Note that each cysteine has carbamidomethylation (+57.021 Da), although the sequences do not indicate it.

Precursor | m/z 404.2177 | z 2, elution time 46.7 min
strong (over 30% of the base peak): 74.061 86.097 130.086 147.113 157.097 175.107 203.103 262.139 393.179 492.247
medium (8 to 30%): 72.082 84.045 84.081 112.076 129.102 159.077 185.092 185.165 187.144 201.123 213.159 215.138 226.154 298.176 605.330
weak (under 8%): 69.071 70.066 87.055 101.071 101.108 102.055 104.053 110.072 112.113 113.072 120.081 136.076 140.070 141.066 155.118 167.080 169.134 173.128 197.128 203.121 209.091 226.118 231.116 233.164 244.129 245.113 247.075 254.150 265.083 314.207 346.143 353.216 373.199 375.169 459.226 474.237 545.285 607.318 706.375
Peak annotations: 147.113 = y1+, 262.139 = y2+, 393.179 = y3+, 492.247 = y4+, 605.330 = y5+, 706.375 = y6+, 203.103 = b2+, 129.102 = y1-H2O+, 130.086 = y1-NH3+, 244.129 = y2-H2O+, 245.113 = y2-NH3+, 375.169 = y3-H2O+, 474.237 = y4-H2O+, 185.092 = b2-H2O+, 298.176 = b3-H2O+, 74.061 = a1+, 175.107 = a2+, 185.165 = int. IV-CO, 187.144 = int. TI-CO, 197.128 = int. TI-H2O, 203.121 = int. VM-CO, 213.159 = int. IV, 215.138 = int. TI, 231.116 = int. VM, 247.075 = int. MD, 314.207 = int. TIV, 346.143 = int. VMD, 459.226 = int. IVMD, 72.082 = immonium V, 84.081 = immonium K-NH3, 86.097 = immonium L/I, 101.108 = immonium K, 104.053 = immonium M
Match: TTIVMDK
Estimated confidence: 0.99
Could also be: none
Molecular formula: C34H62N8O12S; Calculated mass: 806.4208 Da; Precursor error: +0.1 ppm; Intensity explained: 83%; Backbone bonds with an ion: 6 of 6; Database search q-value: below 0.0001; Precursor neutral mass: 806.421 Da

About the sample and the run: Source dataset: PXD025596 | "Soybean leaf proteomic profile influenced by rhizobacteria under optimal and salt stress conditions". Organism of origin: Glycine max. Experimental condition: material: leaf; setting: growth chamber, vermiculite; time: 28 days after planting. Peptides were produced with trypsin as the protease. Data acquired on Q Exactive HF.